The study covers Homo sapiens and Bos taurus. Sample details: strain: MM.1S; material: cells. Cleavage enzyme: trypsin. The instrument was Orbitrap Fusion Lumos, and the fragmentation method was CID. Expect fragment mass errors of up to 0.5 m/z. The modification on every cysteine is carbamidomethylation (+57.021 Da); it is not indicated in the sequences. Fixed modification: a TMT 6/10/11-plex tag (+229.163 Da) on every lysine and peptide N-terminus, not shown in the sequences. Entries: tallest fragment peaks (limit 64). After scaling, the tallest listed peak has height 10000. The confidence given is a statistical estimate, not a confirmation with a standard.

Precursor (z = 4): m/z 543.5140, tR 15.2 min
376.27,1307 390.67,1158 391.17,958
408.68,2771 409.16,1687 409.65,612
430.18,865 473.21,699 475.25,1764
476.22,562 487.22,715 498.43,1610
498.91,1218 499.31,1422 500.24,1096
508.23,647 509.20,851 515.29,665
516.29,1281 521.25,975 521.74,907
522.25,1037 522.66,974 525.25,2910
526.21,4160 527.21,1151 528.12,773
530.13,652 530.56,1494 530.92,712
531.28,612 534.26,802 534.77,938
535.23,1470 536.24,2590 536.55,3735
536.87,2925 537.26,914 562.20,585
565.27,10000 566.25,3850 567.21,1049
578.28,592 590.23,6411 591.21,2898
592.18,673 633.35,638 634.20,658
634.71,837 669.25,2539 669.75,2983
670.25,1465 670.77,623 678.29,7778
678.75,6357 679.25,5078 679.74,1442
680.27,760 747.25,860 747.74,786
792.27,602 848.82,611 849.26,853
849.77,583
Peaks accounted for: {"y(3)": 475.25, "y(4)": 590.23, "y(8) 2+": 509.20, "y(10) 2+": 634.20, "y(12) 2+": 747.25, "y(13) 3+": 536.55, "b(3)": 565.27, "b(7) 2+": 521.25, "b(10) 2+": 678.75, "b(13) 2+": 848.82, "y(3) iso1": 476.22, "b(3) iso1": 566.25, "y(4) iso1": 591.21}
Best match: GYDLPEHISNPEDYHR (confidence 99%)
Chemical formula: C93[13C]4H140N25[15N]O31 | Explained intensity: 35% | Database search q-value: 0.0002 | Protein match: Interferon regulatory factor 4 (IRF4, Q15306) | Species: Homo sapiens | Measured neutral mass: 2170.027 Da | Stretches of unproven order: G1-D3, P5-E6, S9-N10, P11-E12, Y14-R16